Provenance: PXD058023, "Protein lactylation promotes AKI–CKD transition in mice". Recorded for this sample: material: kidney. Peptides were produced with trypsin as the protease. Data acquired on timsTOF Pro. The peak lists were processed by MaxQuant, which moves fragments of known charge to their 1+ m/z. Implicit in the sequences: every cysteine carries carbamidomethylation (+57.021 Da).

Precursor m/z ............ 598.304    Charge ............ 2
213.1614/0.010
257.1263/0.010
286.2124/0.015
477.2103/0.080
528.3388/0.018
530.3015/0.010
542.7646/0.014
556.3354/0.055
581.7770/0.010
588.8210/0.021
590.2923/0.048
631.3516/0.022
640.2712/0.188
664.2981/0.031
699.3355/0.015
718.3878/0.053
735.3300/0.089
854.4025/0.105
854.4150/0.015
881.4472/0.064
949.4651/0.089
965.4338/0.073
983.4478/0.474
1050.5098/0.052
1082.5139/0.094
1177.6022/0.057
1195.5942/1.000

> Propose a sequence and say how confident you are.
- IVEK(hib)YGYTH	probable, 90%

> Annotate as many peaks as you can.
- 257.1263: y2
- 477.2103: y4
- 640.2712: y5
- 854.4025: y6
- 983.4478: y7
- 1082.5139: y8
- 213.1614: b2
- 556.3354: b4
- 965.4338: y7-18
- 528.3388: a4
- 1195.5942: precursor

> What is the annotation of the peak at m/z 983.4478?
m/z 983.4478 represents y7, namely the last 7 residues (EKYGYTH), charge 1+.

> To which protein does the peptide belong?
UMP-CMP kinase (Cmpk1, Q9DBP5), residues 23 to 31.

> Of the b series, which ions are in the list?
b2 and b4.